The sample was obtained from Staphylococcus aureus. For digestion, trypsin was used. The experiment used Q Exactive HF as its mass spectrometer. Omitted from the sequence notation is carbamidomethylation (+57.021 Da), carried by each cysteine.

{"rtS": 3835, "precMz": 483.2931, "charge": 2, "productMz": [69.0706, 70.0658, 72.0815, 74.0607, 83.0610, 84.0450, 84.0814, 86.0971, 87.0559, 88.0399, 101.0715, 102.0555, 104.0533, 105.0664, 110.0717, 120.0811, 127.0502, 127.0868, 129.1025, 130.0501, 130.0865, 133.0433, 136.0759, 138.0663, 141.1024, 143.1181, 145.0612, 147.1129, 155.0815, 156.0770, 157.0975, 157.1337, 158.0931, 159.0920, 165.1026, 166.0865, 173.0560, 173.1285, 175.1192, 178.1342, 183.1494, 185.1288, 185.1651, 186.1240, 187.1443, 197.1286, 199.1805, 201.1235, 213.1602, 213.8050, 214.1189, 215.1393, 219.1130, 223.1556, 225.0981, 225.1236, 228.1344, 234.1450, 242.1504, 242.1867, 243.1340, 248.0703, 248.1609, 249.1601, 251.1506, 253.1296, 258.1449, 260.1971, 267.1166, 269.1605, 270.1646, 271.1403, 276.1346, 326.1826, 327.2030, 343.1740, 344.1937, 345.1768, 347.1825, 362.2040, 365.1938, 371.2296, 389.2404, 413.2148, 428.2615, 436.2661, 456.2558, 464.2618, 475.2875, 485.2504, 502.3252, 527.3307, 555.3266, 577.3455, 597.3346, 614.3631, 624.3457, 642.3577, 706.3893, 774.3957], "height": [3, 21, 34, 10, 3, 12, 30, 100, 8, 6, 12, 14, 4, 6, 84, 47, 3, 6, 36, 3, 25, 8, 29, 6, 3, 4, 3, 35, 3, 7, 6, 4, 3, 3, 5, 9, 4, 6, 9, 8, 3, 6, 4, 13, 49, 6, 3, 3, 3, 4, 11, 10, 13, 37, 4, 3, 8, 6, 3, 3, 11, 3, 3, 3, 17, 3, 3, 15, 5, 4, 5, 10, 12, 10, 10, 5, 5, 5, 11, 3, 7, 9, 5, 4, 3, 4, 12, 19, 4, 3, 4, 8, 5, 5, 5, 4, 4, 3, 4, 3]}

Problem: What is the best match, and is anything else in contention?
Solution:
#1 HINVIEIK - near certain, 99%

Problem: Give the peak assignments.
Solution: V immonium (72.0815), E-H2O immonium (84.0450), K-NH3 immonium (84.0814), L/I immonium (86.0971), N immonium (87.0559), E immonium (102.0555), H immonium (110.0717), y1-H2O (129.1025), y1-NH3 (130.0865), y1 (147.1129), a2 (223.1556), y2-H2O (242.1867), b2 (251.1506), y2 (260.1971), INV internal (327.2030), b3-H2O (347.1825), b3 (365.1938), y3-H2O (371.2296), y3 (389.2404), a4 (436.2661), b4 (464.2618), y4 (502.3252), b5 (577.3455), b6 (706.3893)

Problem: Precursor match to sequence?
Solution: theoretical_mz=483.2926; error=+1.1 ppm.